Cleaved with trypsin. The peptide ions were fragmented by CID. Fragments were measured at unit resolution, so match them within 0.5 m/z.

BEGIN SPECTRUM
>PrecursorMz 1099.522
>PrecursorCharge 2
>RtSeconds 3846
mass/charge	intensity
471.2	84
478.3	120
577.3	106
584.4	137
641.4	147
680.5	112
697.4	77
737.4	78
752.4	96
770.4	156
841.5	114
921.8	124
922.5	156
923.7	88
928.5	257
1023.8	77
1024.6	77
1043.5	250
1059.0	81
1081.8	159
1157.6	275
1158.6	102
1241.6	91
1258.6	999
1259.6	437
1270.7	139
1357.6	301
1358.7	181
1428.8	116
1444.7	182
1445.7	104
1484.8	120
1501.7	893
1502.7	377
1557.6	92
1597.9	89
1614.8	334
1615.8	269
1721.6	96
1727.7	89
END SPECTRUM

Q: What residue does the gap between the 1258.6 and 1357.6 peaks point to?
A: A difference of 99.0 is observed; it matches valine (V), residue mass 99.1.

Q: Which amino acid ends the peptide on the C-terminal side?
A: Arginine (R).

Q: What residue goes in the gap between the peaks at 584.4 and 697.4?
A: A gap of 113.0 fits leucine or isoleucine (L/I), residue mass 113.1.

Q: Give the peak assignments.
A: 471.2 is b4, 478.3 is y4, 584.4 is b5, 641.4 is y5, 680.5 is b6-17, 697.4 is b6, 737.4 is b7-17, 752.4 is y6-18, 770.4 is y6, 841.5 is y7 or b8, 922.5 is b9-18, 923.7 is b9-18 13C, 928.5 is y8, 1023.8 is b10-18, 1043.5 is y9, 1157.6 is y10, 1158.6 is y10 13C, 1241.6 is y11-17, 1258.6 is y11, 1259.6 is y11 13C, 1270.7 is b12, 1357.6 is y12, 1358.7 is y12 13C, 1428.8 is b14, 1444.7 is y13, 1445.7 is y13 13C, 1484.8 is y14-17, 1501.7 is y14, 1502.7 is y14 13C, 1614.8 is y15, 1615.8 is y15 13C, 1727.7 is y16

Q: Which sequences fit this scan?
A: NEINILGSVTNDSAEYGM(+15.99)VR, probability 99%

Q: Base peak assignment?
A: mz=1258.6; ion=y11; description=the last 11 residues (TNDSAEYGMVR), charge 1+

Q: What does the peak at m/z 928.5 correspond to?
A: The signal at m/z 928.5 is annotated y8: the last 8 residues (SAEYGMVR), charge 1+.

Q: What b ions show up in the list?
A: b4, b5, b6, b12 and b14.

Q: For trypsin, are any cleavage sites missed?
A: No missed cleavages.